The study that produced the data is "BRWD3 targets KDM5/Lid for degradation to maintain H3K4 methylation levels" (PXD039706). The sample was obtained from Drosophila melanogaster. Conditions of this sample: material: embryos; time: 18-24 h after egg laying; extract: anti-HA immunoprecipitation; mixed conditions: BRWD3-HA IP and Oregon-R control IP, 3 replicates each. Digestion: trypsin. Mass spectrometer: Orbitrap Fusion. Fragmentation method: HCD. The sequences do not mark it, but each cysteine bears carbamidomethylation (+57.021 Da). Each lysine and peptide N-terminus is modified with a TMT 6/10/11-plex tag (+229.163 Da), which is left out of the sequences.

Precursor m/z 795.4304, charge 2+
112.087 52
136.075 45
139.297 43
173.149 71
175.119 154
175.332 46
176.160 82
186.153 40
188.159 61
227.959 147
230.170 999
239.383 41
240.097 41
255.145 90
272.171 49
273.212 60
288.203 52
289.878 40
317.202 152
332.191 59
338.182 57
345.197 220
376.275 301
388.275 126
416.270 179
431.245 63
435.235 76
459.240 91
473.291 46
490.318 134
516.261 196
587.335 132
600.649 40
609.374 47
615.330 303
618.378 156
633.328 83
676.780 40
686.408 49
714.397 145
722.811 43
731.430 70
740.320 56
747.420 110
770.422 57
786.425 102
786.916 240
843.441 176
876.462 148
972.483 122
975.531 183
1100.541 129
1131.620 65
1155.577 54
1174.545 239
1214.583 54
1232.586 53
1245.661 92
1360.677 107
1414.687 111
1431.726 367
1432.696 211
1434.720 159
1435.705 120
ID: DNGVVEEQNK, 99%
Modified residues: only the fixed ones
Theoretical neutral mass: 1588.8462 Da
Error: +0.0 ppm
Bond coverage: 9 of 9
From protein: Protein slender lobes (sle, Q8INM3)
Precursor neutral mass: 1588.846 Da
Fragment assignments:
y1 +K	376.275
y2 +N	490.318
y3 +Q	618.378
y4 +E	747.420
y5 +E	876.462
y6 +V	975.531
y8 +GV	1131.620
y9 +N	1245.661
b1 +D	345.197
b2 +N	459.240
b3 +G	516.261
b4 +V	615.330
b5 +V	714.397
b6 +E	843.441
b7 +E	972.483
b8 +Q	1100.541
b9 +N	1214.583
y2-NH3	473.291
a1	317.202
a2	431.245
a4	587.335
parent-H2O 2+	786.425
parent-NH3 2+	786.916
tag ion	230.170